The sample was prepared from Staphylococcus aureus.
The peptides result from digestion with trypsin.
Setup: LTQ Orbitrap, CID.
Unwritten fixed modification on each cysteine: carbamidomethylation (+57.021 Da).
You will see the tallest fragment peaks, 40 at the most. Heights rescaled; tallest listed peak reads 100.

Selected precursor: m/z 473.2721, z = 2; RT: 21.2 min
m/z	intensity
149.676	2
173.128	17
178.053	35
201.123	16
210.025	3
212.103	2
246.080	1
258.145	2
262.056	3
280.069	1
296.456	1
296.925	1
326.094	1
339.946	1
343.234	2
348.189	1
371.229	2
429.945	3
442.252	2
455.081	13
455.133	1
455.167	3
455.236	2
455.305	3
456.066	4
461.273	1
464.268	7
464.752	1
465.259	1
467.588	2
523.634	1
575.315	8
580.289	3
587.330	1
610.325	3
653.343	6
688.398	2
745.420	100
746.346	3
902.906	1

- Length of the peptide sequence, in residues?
  Number of residues: 9.

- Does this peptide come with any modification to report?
  No reportable modification.

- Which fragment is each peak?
  y3 +NSK	348.19
y4 +L	461.27
y5 +N	575.32
y6 +L	688.40
y7 +G	745.42
b2 +TV	201.12
b3 +G	258.15
b4 +L	371.23
a2	173.13
a4	343.23
parent-H2O^2+	464.27

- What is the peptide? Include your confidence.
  {"TVGLNLNSK": "99%"}